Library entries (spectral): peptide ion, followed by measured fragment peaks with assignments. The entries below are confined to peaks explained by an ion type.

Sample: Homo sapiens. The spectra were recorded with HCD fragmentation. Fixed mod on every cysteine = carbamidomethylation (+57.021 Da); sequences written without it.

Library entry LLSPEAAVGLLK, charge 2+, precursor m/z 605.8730
102.055(54) "imm E"
129.102(108) "y1-H2O"
130.086(102) "y1-NH3"
147.112(144) "y1"
157.097(194) "int VG"
167.081(32) "int SP-H2O"
173.128(19) "int LS-CO"
185.091(142) "int SP"
199.107(107) "int PE-CO"
199.180(1000) "a2"
201.122(102) "int LS"
227.103(205) "int PE"
227.175(583) "b2"
260.197(124) "y2"
270.181(24) "int VGL"
296.124(109) "int SPE-H2O"
298.140(99) "int PEA"
314.134(71) "int SPE"
314.207(99) "b3"
341.217(19) "int AVGL"
369.175(98) "int PEAA"
385.172(25) "int SPEA"
430.302(231) "y4"
449.274(464) "y9²⁺"
468.245(61) "int PEAAV"
483.783(60) "y10-H2O²⁺"
492.790(49) "y10²⁺"
525.268(50) "int PEAAVG"
529.370(123) "y5"
600.408(141) "y6"
671.444(362) "y7"
782.474(21) "y8-H2O"
800.487(233) "y8"
820.455(21) "b9-H2O"
897.539(378) "y9"
984.567(337) "y10"
Posterior probability: 0.99

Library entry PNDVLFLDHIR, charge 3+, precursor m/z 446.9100
110.071(115) "imm H"
120.081(652) "imm F"
175.119(307) "y1"
184.108(34) "a2"
187.108(193) "int DV-CO"
202.082(84) "int ND-CO"
212.103(211) "b2"
213.135(153) "y3²⁺"
215.103(129) "int DV"
230.077(398) "int ND"
233.165(166) "int LF-CO"
251.150(33) "int HI"
253.093(124) "int DH"
261.159(69) "int LF"
270.648(38) "y4²⁺"
288.203(167) "y2"
310.103(39) "b3-NH3"
327.130(600) "b3"
327.190(100) "y5²⁺"
328.187(96) "int DVL"
329.146(371) "int NDV"
366.177(98) "int LDH"
398.204(169) "a4"
400.724(159) "y6²⁺"
408.235(101) "y3-NH3"
409.173(132) "b4-NH3"
425.261(1000) "y3"
426.198(396) "b4"
457.267(107) "y7²⁺"
511.290(101) "a5"
539.282(255) "b5"
540.289(846) "y4"
635.361(70) "y5-H2O"
653.373(820) "y5"
686.348(71) "b6"
782.431(70) "y6-H2O"
783.421(72) "y6-NH3"
800.440(864) "y6"
913.524(543) "y7"
1012.585(63) "y8"
Posterior probability: 0.99

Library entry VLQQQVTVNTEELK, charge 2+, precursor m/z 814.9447
101.071(557) "imm Q"
129.102(111) "y1-H2O"
130.086(91) "y1-NH3"
147.113(181) "y1"
185.165(558) "a2"
201.123(49) "int VT"
213.160(418) "b2"
242.150(199) "int LQ"
257.124(501) "int QQ"
260.197(208) "y2"
341.218(393) "b3"
356.193(74) "int QQV"
370.209(99) "int LQQ"
371.230(102) "y3-H2O"
385.183(95) "int QQQ"
389.240(113) "y3"
452.251(48) "b4-NH3"
469.277(153) "b4"
474.181(72) "int NTEE"
498.268(52) "int LQQQ"
518.282(96) "y4"
580.308(69) "b5-NH3"
597.335(161) "b5"
619.329(164) "y5"
635.835(149) "y11-H2O²⁺"
679.381(50) "b6-NH3"
696.403(67) "b6"
699.864(534) "y12-H2O²⁺"
716.347(66) "y6-NH3"
733.372(546) "y6"
832.440(300) "y7"
933.488(1000) "y8"
1032.556(645) "y9"
1143.589(168) "y10-NH3"
1160.614(315) "y10"
1271.648(182) "y11-NH3"
1288.674(228) "y11"
1399.704(68) "y12-NH3"
1416.726(48) "y12"
Posterior probability: 0.99